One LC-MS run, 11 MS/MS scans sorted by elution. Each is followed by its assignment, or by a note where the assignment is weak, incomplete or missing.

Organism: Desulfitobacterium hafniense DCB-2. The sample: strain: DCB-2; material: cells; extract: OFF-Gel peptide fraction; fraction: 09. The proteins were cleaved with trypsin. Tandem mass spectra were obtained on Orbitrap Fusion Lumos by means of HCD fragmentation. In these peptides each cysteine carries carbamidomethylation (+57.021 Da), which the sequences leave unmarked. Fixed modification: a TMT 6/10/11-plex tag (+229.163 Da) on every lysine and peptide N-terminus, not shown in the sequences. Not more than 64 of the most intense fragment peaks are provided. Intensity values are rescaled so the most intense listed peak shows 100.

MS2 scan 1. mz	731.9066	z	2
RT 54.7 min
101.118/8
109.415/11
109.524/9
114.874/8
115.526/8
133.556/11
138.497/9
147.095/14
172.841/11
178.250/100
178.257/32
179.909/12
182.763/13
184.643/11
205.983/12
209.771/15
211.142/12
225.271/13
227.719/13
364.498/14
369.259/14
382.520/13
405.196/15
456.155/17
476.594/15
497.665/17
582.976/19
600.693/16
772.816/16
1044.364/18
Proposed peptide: no peptide assigned

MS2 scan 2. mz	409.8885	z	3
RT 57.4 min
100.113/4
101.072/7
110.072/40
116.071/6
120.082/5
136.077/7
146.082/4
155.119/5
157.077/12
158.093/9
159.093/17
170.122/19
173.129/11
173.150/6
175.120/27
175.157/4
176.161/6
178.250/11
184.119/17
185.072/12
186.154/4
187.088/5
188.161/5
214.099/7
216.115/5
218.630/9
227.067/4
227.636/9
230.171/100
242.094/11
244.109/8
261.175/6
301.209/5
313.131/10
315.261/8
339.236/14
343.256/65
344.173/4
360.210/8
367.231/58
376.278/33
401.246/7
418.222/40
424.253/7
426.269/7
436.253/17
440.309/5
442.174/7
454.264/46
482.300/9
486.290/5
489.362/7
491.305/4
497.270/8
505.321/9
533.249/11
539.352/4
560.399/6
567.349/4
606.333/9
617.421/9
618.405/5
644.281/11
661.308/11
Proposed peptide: HSLQDGWR (prob. 85%)
Modified residues: only the fixed ones
Explained intensity: 56%
Residues the ladder does not order: G6-W7
Peaks accounted for: imm. Q = 101.072, imm. H = 110.072, y1-NH3 = 158.093, imm. W = 159.093, y1 = 175.120, b1++ = 184.119, internal GW-CO = 216.115, b2-H2O++ = 218.630, b2++ = 227.636, intact tag = 230.171, internal GW = 244.109, a1 = 339.236, y2-NH3 = 344.173, b1 = 367.231, y3 = 418.222, a2 = 426.269, b2-H2O = 436.253, b2 = 454.264, y4 = 533.249, a3 = 539.352, b3 = 567.349, y5-NH3 = 644.281, y5 = 661.308

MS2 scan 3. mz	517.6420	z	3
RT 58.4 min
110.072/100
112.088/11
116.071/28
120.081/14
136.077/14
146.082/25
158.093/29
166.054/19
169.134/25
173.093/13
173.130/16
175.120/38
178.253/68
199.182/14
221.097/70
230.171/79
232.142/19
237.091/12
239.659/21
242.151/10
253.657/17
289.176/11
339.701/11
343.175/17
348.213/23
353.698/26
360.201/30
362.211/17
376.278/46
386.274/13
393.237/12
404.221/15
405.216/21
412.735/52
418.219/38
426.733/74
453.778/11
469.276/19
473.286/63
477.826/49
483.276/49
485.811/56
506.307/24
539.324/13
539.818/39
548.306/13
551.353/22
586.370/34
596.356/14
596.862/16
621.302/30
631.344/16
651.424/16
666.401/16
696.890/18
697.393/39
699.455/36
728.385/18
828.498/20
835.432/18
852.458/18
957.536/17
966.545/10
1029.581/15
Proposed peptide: RHAEEIILQGR (prob. 99%)
Modified residues: only the fixed ones
Explained intensity: 50%
Residues the ladder does not order: H2-A3
Peaks accounted for: imm. H = 110.072, imm. R-NH3 = 112.088, y1-NH3 = 158.093, y1 = 175.120, intact tag = 230.171, y2 = 232.142, internal LQ = 242.151, b2-NH3++ = 253.657, b3-NH3++ = 289.176, y3-NH3 = 343.175, b4-NH3++ = 353.698, y3 = 360.201, b4++ = 362.211, b1 = 386.274, b5-NH3++ = 418.219, b5++ = 426.733, y4 = 473.286, b6++ = 483.276, b2-NH3 = 506.307, b7++ = 539.818, y5 = 586.370, b8++ = 596.356, b8++ iso1 = 596.862, y6 = 699.455, y7 = 828.498, b5-NH3 = 835.432, b5 = 852.458, y8 = 957.536

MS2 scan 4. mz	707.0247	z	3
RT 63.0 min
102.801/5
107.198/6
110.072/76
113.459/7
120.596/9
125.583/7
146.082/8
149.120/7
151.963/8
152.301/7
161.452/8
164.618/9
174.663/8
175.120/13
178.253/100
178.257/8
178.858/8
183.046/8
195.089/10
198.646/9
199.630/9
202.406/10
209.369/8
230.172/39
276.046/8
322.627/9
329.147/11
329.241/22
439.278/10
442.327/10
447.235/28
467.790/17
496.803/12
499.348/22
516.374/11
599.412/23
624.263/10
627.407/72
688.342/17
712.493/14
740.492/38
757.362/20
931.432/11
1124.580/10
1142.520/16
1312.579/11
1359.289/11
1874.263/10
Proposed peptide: unknown

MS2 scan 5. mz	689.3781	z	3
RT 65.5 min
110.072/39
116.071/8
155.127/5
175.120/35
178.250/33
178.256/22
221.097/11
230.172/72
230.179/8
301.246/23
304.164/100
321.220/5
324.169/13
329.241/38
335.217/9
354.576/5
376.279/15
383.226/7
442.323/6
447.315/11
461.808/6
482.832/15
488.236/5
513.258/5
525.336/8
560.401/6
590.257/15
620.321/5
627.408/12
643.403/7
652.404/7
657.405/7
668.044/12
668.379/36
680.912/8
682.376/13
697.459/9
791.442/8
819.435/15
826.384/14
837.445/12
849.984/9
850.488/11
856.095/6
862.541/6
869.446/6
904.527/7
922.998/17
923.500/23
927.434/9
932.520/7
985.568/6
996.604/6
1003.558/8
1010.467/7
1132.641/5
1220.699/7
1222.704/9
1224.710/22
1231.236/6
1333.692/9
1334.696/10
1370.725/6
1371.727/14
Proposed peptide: VPSRPLLM[Oxidation]THVGNDER (prob. 90%)
Modified residues: oxidation on M8
Explained intensity: 47%
Residues the ladder does not order: P2-R4, P5-M8, H10-V11, G12-D14
Peaks accounted for: imm. H = 110.072, y1 = 175.120, intact tag = 230.172, a1 = 301.246, y2 = 304.164, b1 = 329.241, b4++ = 335.217, y5 = 590.257, b4-NH3 = 652.404, parent-CH4SO+++ = 668.044, y7 = 826.384, y15-CH4SO++ = 837.445, b6-NH3 = 862.541, y15++ = 869.446, y8 = 927.434, y9-CH4SO = 1010.467, y12-CH4SO = 1333.692, y12-CH4SO iso1 = 1334.696

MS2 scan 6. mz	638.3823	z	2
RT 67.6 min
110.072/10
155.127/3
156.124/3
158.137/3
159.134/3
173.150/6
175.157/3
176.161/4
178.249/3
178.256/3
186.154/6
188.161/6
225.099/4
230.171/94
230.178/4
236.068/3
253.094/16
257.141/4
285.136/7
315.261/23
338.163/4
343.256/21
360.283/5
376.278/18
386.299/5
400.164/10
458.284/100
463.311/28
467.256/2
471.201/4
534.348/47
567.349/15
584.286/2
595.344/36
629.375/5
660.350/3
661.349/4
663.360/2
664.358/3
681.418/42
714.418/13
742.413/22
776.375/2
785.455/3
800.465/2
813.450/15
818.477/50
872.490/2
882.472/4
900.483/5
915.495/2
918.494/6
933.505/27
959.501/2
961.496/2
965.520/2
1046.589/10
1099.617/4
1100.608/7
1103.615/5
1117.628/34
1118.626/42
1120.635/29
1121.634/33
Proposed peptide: IDHFASK (prob. 99%)
Modified residues: only the fixed ones
Explained intensity: 71%
Residues the ladder does not order: none
Peaks accounted for: imm. H = 110.072, internal DH-CO = 225.099, intact tag = 230.171, internal DH = 253.094, internal HF-CO = 257.141, internal HF = 285.136, a1 = 315.261, b1 = 343.256, y1 = 376.278, internal DHF = 400.164, b2 = 458.284, y2 = 463.311, y6++ = 467.256, internal DHFA = 471.201, y3 = 534.348, a3 = 567.349, b3 = 595.344, parent-H2O++ = 629.375, y4 = 681.418, a4 = 714.418, b4 = 742.413, a5 = 785.455, y5-H2O = 800.465, b5 = 813.450, y5 = 818.477, a6 = 872.490, b6-H2O = 882.472, b6 = 900.483, y6-H2O = 915.495, y6 = 933.505

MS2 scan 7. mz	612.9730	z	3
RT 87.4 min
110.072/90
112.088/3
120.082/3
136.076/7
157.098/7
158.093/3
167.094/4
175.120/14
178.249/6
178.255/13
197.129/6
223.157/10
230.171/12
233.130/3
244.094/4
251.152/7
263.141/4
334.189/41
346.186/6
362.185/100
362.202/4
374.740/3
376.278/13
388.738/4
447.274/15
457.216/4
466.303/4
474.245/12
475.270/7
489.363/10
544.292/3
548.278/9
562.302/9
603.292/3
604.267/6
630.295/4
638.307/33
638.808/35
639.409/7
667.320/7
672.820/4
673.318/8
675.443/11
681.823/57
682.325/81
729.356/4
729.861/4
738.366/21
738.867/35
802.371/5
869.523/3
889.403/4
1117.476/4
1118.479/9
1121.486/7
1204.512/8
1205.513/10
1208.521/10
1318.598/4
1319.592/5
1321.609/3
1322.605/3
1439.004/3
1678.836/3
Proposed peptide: no confident match

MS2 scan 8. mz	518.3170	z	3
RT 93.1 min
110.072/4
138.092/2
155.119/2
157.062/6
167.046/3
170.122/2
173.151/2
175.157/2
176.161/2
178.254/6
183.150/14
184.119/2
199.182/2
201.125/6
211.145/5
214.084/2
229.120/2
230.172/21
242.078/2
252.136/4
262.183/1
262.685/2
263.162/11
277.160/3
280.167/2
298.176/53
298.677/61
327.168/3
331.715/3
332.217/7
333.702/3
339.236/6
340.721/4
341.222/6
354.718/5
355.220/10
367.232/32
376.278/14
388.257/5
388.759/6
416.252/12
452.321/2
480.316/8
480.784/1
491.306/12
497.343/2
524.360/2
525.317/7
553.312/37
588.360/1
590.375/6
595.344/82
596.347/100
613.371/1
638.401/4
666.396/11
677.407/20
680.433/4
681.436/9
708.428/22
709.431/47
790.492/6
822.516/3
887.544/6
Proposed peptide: WHIPLSVDK (prob. 99%)
Modified residues: only the fixed ones
Explained intensity: 31%
Residues the ladder does not order: none
Peaks accounted for: imm. H = 110.072, intact tag = 230.172, b2++ = 277.160, internal PLS-H2O = 280.167, internal PLS = 298.176, b3++ = 333.702, y1 = 376.278, a1 = 388.257, b1 = 416.252, y2 = 491.306, a2 = 525.317, b2 = 553.312, y3 = 590.375, a3 = 638.401, b3 = 666.396, y4 = 677.407, y5 = 790.492, y6 = 887.544

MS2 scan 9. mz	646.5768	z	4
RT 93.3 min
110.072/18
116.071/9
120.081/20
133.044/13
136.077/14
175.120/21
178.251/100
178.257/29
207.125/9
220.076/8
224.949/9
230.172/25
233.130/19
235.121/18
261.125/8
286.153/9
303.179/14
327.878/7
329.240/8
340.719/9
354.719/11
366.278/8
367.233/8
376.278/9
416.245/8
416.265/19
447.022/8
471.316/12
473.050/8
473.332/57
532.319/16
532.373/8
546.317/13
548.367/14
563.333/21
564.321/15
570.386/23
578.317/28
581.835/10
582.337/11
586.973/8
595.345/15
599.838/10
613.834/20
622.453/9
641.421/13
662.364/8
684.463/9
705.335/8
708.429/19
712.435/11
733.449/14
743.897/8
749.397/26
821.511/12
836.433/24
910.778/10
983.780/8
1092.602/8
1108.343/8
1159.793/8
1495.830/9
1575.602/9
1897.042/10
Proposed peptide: IQVM[Oxidation]FGPHAPYTCSGEFLQR (prob. 99%)
Modified residues: oxidation on M4
Explained intensity: 34%
Residues the ladder does not order: I1-Q2, M4-H8, T12-C13, G15-E16
Peaks accounted for: imm. H = 110.072, imm. F = 120.081, imm. C(cam) = 133.044, imm. Y = 136.077, y1 = 175.120, intact tag = 230.172, y2-NH3 = 286.153, y2 = 303.179, y3 = 416.265, b2 = 471.316, y4 = 563.333, b3 = 570.386, b8++ = 578.317, b9++ = 613.834, b10++ = 662.364, b11++ = 743.897, y6 = 749.397, y7 = 836.433

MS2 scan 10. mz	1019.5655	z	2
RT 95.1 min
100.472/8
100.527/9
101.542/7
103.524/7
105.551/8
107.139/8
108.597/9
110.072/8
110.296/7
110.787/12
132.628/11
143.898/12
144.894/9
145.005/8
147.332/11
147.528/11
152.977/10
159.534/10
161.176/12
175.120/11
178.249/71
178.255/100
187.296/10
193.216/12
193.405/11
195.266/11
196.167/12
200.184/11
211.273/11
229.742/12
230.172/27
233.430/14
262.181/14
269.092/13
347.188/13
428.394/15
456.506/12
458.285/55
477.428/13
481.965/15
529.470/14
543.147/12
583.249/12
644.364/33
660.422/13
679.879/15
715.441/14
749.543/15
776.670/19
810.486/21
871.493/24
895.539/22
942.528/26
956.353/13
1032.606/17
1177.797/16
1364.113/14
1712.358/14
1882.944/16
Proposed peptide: IDWVQAHM[Oxidation]PVLNTLR (prob. 90%)
Modified residues: oxidation on M8
Explained intensity: 24%
Residues the ladder does not order: I1-D2, V4-Q5, H7-P9, V10-L14
Peaks accounted for: imm. H = 110.072, y1 = 175.120, intact tag = 230.172, b2 = 458.285, b3 = 644.364, y6 = 715.441, b5 = 871.493, y8-CH4SO = 895.539, b6 = 942.528, y9-CH4SO = 1032.606

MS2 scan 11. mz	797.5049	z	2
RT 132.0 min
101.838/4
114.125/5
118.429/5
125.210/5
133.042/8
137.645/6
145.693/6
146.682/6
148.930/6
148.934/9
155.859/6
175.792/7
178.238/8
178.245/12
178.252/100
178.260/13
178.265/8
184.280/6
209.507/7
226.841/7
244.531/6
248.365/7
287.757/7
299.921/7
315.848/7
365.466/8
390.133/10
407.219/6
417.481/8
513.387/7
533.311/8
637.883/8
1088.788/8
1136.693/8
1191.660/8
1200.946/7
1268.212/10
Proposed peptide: no reliable match